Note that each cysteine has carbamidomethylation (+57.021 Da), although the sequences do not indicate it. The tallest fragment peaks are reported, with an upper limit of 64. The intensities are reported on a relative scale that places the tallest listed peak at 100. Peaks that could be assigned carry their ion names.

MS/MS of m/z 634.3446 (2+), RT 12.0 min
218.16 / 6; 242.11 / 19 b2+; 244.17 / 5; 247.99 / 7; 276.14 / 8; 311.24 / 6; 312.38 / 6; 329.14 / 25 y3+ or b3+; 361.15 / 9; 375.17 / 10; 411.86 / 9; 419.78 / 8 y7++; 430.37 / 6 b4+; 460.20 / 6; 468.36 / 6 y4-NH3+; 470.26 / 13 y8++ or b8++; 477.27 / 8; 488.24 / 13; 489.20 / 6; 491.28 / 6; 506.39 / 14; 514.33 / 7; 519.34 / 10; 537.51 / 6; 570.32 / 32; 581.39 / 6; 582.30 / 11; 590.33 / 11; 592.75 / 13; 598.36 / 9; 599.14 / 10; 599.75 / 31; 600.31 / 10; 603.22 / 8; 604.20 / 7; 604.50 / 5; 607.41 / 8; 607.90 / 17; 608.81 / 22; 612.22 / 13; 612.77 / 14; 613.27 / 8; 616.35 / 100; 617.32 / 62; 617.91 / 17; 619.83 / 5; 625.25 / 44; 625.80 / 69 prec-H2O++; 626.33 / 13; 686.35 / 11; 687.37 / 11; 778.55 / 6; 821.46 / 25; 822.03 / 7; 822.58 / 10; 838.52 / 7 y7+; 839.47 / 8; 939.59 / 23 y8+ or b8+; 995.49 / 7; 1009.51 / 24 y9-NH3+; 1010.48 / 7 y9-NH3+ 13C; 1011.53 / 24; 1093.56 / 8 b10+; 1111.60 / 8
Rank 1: IQSTPQQRPGR
How sure: very likely
Intensity explained: 23%
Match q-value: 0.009
Measured neutral mass: 1266.675 Da
Residues the ladder does not order: I1-Q2, S3-T4, P5-G10

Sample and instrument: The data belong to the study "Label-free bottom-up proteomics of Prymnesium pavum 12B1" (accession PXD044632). The sample analysed here came from Prymnesium parvum. Sample conditions: strain: 12B1; material: lyophilized cell pellet; extract: tryptic peptides (urea/SDS lysate). Digest: trypsin. Measured on Orbitrap Fusion (CID). Fragment m/z values are accurate only to about 0.5.